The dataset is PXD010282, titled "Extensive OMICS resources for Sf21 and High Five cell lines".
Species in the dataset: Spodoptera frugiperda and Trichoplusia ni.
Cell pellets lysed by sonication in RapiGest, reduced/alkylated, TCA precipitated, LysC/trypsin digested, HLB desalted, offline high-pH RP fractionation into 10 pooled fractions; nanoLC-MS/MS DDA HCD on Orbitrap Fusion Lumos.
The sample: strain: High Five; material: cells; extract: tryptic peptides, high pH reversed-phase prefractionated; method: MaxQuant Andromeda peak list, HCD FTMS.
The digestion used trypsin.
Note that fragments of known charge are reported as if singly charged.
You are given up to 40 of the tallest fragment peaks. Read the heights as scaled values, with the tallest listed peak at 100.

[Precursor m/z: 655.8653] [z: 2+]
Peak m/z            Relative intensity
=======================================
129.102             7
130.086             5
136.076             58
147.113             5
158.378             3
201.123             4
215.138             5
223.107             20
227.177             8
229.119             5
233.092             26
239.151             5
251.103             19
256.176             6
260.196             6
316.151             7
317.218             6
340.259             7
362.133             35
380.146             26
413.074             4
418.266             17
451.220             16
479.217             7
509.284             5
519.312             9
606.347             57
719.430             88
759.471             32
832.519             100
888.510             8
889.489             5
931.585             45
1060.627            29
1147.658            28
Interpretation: YSEVILSTTGLK
Est. probability: 99%
PTMs: none
Theoretical neutral mass: 1309.7129 Da
Backbone bonds with an ion: 11 of 11
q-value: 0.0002
Species: Trichoplusia ni
Residues the ladder does not order: none
Marked peaks:
129.10 y1-H2O
130.09 y1-NH3
136.08 imm(Y)
147.11 y1
201.12 internal LS
223.11 a2
227.18 internal IL
229.12 internal EV
233.09 b2-H2O
251.10 b2
260.20 y2
316.15 internal SEV
317.22 y3
362.13 b3-H2O
380.15 b3
418.27 y4
451.22 a4
479.22 b4
519.31 y5
606.35 y6
719.43 y7
832.52 y8
931.59 y9
1060.63 y10
1147.66 y11